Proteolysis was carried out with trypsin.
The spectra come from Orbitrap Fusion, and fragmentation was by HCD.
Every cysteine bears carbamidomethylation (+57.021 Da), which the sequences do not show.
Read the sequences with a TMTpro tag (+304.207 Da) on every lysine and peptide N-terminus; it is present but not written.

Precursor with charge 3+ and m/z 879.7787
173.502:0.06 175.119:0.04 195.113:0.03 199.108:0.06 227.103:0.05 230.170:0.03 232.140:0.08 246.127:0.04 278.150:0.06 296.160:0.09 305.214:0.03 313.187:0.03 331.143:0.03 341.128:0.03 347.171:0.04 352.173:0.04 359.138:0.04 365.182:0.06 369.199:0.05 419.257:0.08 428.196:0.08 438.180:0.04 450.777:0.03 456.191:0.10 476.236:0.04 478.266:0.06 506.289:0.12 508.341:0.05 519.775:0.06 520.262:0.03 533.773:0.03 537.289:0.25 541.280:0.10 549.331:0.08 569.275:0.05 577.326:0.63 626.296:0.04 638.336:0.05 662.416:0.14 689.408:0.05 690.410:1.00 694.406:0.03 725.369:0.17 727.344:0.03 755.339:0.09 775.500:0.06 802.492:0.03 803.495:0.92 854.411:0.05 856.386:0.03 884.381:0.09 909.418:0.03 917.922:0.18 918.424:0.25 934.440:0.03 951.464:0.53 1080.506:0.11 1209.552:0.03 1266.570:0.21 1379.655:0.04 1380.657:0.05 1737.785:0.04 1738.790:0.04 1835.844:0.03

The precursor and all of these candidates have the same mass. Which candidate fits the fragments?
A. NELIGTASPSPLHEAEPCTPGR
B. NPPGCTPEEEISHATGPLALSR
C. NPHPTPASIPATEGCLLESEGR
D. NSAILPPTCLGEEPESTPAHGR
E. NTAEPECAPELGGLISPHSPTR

NSAILPPTCLGEEPESTPAHGR (D). b and y ions matched: 4 for A, 2 for B, 3 for C, 20 for D and 2 for E.

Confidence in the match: 99%
Peaks accounted for:
  175.12 y1
  232.14 y2
  369.20 y3
  537.29 y5
  638.34 y6
  725.37 y7
  854.41 y8
  951.46 y9
  476.24 y9^2
  1080.51 y10
  1209.55 y11
  1266.57 y12
  1379.66 y13
  1737.79 y16
  917.92 y17^2
  419.26 b1
  506.29 b2
  577.33 b3
  690.41 b4
  803.50 b5
  352.17 y3-17
  520.26 y5-17
  934.44 y9-17
  909.42 y17-17^2
  549.33 a3
  662.42 a4
  775.50 a5
  195.11 internal-PP
  199.11 internal-PT
  227.10 internal-EP
  278.15 internal-PPT-18
  296.16 internal-PPT
  331.14 internal-CLG
  341.13 internal-PTC-18
  359.14 internal-PTC
  456.19 internal-PPTC
  569.28 internal-PPTCL
  626.30 internal-PPTCLG
  305.21 intact tag
  918.42 y17^2 13C
  1380.66 y13 13C
  1738.79 y16 13C